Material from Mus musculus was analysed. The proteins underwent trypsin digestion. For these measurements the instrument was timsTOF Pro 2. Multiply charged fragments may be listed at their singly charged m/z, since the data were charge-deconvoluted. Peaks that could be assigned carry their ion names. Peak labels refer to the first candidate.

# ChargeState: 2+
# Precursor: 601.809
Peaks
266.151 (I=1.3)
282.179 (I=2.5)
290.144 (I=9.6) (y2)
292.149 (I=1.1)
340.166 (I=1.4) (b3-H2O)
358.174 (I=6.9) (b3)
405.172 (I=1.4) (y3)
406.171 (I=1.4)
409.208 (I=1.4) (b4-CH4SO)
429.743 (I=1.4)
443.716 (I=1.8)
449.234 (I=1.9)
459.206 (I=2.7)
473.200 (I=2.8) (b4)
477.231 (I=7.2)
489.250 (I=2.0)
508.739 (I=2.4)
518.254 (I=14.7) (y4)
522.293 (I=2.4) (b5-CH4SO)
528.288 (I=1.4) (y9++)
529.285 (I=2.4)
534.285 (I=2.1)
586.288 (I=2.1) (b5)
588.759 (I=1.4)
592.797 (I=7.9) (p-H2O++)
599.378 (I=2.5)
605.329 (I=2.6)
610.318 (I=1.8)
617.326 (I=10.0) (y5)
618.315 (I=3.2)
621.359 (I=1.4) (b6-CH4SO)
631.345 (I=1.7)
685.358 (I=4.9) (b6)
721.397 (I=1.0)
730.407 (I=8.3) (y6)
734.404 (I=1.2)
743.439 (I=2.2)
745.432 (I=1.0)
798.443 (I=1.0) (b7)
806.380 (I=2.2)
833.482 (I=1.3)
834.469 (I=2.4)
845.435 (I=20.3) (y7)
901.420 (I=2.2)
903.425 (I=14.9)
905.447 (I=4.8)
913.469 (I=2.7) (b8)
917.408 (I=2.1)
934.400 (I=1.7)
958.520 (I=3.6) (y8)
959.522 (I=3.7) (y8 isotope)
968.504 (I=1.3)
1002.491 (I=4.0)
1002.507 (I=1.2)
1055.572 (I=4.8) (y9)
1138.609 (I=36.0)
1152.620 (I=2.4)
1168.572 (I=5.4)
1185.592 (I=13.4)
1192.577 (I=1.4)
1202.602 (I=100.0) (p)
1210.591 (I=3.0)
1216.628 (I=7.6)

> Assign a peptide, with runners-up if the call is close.
M[Oxidation]PIDLVIDDR, probability 99%

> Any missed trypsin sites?
No site was missed.

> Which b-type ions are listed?
b3, b4, b5, b6, b7 and b8.

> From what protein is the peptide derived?
Homeobox protein Meis1 (Meis1, Q60954), residues 181 to 190.

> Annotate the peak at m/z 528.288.
The peak at m/z 528.288 is y9++: the last 9 residues (PIDLVIDDR), charge 2+.